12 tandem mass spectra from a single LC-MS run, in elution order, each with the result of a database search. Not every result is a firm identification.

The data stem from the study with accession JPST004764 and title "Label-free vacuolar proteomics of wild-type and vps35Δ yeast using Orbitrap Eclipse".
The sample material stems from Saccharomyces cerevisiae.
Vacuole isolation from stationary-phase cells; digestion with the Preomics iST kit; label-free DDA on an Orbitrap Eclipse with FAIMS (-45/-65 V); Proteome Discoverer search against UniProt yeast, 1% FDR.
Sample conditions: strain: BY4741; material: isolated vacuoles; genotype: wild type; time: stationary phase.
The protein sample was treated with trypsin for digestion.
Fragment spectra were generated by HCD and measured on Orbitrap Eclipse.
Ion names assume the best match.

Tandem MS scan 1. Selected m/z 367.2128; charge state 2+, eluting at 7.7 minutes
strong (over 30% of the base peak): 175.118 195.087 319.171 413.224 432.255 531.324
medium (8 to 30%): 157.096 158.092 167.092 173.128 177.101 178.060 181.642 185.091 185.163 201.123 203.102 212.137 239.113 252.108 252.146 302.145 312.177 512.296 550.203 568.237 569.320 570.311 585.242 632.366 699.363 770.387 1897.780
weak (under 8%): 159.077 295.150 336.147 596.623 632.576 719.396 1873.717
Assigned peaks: 175.118 y1 | 319.171 y3 | 432.255 y4 | 531.324 y5 | 632.366 y6 | 203.102 b2 | 158.092 y1-NH3 | 302.145 y3-NH3 | 185.091 b2-H2O | 173.128 TV-CO internal | 201.123 TV internal
Potential peptides: {"TTVISGR": "99%"}
Intensity explained: 48%
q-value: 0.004

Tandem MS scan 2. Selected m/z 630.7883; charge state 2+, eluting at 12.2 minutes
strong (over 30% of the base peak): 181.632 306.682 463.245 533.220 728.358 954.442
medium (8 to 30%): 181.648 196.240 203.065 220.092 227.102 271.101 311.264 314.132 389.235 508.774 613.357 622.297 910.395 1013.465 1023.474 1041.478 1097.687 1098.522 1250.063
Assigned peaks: 220.092 y2 | 533.220 y5 | 728.358 b6 | 954.442 b8 | 1041.478 b9 | 203.065 y2-NH3 | 1023.474 b9-H2O | 227.102 PE internal | 314.132 PES internal
Potential peptides: {"IERDDVPESSN": "70%", "something unlisted": "30%"}

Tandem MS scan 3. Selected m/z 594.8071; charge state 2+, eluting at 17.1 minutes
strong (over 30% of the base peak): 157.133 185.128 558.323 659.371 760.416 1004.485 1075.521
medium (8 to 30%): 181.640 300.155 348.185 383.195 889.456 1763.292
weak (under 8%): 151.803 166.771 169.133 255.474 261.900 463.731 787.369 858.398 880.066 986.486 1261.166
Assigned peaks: 348.185 y3 | 558.323 y5 | 659.371 y6 | 760.416 y7 | 889.456 y8 | 1004.485 y9 | 1075.521 y10 | 185.128 b2 | 300.155 b3 | 157.133 a2
Potential peptides: {"IADETTPLNSK": "99%"}
Intensity explained: 80%
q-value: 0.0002

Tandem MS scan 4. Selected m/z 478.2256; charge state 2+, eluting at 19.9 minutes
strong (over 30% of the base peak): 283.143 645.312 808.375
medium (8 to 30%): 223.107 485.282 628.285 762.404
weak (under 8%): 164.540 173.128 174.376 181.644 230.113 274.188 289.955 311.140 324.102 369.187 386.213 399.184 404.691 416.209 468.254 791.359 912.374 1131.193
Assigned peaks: 230.113 y2 | 386.213 y3 | 485.282 y4 | 645.312 y5 | 808.375 y6 | 404.691 y6++ | 311.140 b2 | 369.187 y3-NH3 | 468.254 y4-NH3 | 628.285 y5-NH3 | 283.143 a2 | 324.102 YC(+57.02) internal | 416.209 C(+57.02)VR internal
Potential peptides: {"FYC(+57.02)VRPN": "99%"}
Intensity explained: 82%
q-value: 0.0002

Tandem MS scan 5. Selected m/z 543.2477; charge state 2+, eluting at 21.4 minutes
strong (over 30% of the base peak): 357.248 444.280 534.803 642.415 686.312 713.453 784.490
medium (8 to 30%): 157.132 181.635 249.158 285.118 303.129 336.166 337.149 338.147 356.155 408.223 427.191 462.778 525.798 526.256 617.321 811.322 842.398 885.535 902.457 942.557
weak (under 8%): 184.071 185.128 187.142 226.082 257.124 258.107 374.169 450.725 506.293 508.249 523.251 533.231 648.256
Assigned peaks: 408.223 y3 | 523.251 y4 | 686.312 y5 | 842.398 y7 | 226.082 b2-H2O
Potential peptides: {"ENGVYDNFK": "90%"}
Intensity explained: 11%
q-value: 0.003

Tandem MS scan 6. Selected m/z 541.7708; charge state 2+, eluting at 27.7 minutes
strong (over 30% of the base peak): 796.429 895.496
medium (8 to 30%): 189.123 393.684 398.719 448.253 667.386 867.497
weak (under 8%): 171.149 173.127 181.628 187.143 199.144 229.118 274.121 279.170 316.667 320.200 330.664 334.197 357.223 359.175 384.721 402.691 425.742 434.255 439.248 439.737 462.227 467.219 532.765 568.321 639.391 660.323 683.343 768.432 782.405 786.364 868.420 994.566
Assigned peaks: 279.170 y2 | 274.121 b6++ | 660.323 b7 | 330.664 b7++ | 359.175 b8++ | 402.691 b9++ | 786.364 b9-H2O | 393.684 b9-H2O++ | 467.219 b10-H2O++ | 532.765 prec-H2O++
Potential peptides: {"HGTGHGIGSFL": "65%", "something unlisted": "35%"}

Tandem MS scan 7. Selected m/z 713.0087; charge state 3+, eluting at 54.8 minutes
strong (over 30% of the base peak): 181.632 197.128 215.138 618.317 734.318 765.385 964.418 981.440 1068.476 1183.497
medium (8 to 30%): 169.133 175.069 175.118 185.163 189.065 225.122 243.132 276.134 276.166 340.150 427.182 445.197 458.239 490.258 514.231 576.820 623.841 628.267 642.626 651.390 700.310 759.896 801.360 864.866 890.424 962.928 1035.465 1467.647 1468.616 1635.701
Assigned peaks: 175.118 y1 | 514.231 y4 | 700.310 y5 | 801.360 y6 | 964.418 y7 | 1035.465 y8 | 628.267 y10++ | 1467.647 y12 | 734.318 y12++ | 864.866 y14++ | 962.928 y16++ | 185.163 a2 | 458.239 PVFN internal
Potential peptides: {"VIPVFNPDGYAYTWSHDR": "99%"}
Intensity explained: 26%
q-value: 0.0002

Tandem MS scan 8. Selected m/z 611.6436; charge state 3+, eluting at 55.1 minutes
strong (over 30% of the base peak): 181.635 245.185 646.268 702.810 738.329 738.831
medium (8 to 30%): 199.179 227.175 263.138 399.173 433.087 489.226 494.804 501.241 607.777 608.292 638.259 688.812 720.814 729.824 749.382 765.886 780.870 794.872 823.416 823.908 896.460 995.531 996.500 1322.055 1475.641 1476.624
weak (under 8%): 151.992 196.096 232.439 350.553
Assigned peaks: 245.185 y2 | 399.173 b3 | 646.268 b10++ | 702.810 b11++ | 1475.641 b12 | 738.329 b12++ | 794.872 b13++ | 227.175 y2-H2O | 738.831 b12++ 13C
Potential peptides: {"FNHFTEERDDIAILL": "90%"}
Intensity explained: 55%
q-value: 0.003

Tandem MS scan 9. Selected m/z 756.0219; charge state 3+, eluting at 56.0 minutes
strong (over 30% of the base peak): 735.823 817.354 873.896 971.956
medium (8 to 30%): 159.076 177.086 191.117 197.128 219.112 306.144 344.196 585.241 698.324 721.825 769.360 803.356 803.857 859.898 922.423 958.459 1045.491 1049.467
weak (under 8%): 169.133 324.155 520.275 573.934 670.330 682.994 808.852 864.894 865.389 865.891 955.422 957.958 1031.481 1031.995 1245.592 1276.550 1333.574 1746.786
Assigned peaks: 177.086 y2 | 324.155 y3 | 520.275 y5 | 585.241 b5 | 698.324 b6 | 769.360 b7 | 955.422 b9 | 1276.550 b12 | 1333.574 b13 | 735.823 b14++ | 817.354 b15++ | 1746.786 b16 | 873.896 b16++ | 922.423 b17++ | 971.956 b18++ | 1045.491 b19++ | 159.076 y2-H2O | 306.144 y3-H2O | 864.894 b16-H2O++ | 865.389 b16-NH3++ | 670.330 a6 | 169.133 PV-CO internal | 191.117 FA-CO internal | 197.128 PV internal | 219.112 FA internal | 344.196 PVF internal | 865.891 b16-NH3++ 13C
Potential peptides: {"GQDFHIAGESYAGHYIPVFAS": "99%"}
Intensity explained: 79%
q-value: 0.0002

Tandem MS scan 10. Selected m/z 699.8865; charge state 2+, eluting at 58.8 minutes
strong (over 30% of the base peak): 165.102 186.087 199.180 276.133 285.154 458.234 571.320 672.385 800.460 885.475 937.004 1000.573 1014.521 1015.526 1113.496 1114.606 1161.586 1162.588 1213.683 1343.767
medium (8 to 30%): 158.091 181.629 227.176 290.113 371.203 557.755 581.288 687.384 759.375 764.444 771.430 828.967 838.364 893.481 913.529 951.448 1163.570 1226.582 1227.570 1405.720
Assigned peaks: 687.384 y6 | 800.460 y7 | 913.529 y8 | 1000.573 y9 | 1114.606 y10 | 1213.683 y11 | 186.087 b2 | 285.154 b3 | 158.091 a2
Potential peptides: {"NAVNSIINDLGLR": "99%"}
Intensity explained: 27%
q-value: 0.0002

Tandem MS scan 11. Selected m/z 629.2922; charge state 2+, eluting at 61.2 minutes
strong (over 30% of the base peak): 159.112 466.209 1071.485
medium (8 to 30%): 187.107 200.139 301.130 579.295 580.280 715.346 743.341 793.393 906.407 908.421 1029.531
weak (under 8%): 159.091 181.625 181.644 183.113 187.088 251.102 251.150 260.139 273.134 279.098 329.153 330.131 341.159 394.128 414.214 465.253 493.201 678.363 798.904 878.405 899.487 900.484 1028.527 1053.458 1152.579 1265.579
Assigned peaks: 329.153 y2 | 466.209 y3 | 579.295 y4 | 678.363 y5 | 793.393 y6 | 908.421 y7 | 1071.485 y8 | 187.107 b2 | 1053.458 y8-H2O | 159.112 a2 | 251.102 YD-CO internal | 251.150 LH internal | 273.134 HY-CO internal | 279.098 YD internal | 301.130 HY internal | 330.131 DDV internal | 394.128 YDD internal | 414.214 LHY internal
Potential peptides: {"SVYDDVLHYF": "99%"}
Intensity explained: 66%
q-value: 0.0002

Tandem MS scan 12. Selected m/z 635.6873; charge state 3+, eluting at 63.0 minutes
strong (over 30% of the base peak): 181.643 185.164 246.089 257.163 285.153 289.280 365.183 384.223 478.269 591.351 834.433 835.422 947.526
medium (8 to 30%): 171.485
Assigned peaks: 365.183 y3 | 478.269 y4 | 591.351 y5 | 834.433 y7 | 947.526 y8 | 185.164 a2 | 285.153 GAGV internal
Potential peptides: {"VIGAGVVGSAFLDQLLAM(+15.99)K": "90%"}
Intensity explained: 58%
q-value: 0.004